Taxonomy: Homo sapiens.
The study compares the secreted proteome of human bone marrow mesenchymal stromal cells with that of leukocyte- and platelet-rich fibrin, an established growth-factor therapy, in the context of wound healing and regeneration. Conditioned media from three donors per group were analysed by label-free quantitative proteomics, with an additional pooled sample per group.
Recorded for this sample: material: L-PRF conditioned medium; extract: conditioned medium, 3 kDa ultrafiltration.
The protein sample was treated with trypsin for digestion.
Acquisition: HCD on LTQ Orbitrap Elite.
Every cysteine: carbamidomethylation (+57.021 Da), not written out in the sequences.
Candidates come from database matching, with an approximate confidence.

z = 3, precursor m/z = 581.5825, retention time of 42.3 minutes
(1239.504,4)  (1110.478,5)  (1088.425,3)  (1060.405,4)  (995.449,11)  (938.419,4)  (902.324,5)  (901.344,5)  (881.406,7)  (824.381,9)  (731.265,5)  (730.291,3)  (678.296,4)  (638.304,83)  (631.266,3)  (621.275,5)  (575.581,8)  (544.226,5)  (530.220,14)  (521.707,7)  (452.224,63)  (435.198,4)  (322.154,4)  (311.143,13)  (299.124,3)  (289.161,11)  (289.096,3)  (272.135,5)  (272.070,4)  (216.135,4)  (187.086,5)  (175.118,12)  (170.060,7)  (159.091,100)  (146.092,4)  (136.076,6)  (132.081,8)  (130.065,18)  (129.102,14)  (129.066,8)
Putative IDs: {"QCSKEDGGGWWYNR": "99%"}
Modified residues: only the fixed ones
Calculated monoisotopic mass: 1741.7267 Da
Matched intensity: 77%
Cleavages seen: 11 of 13
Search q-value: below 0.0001
From protein: Fibrinogen beta chain (FGB, P02675)
Position in protein: 423-436
Taxon: Homo sapiens
Observed mass: 1741.726 Da
Order taken from the database: Q1-C2, S3-K4
Peak labels: imm W = 159.091, y4 = 638.304, y3 = 452.224, y4-NH3²⁺ = 311.143, y1 = 175.118, y2 = 289.161, y8 = 995.449, y5 = 824.381, precursor-H2O³⁺ = 575.581, y6 = 881.406, imm Y = 136.076, y4-NH3 = 621.275, y9 = 1110.478, b9-H2O = 901.344, b6-NH3 = 731.265, b9-NH3 = 902.324, y2-NH3 = 272.135, b2-NH3 = 272.070, internal SK = 216.135, y3-NH3 = 435.198, y7 = 938.419, y10 = 1239.504, b2 = 289.096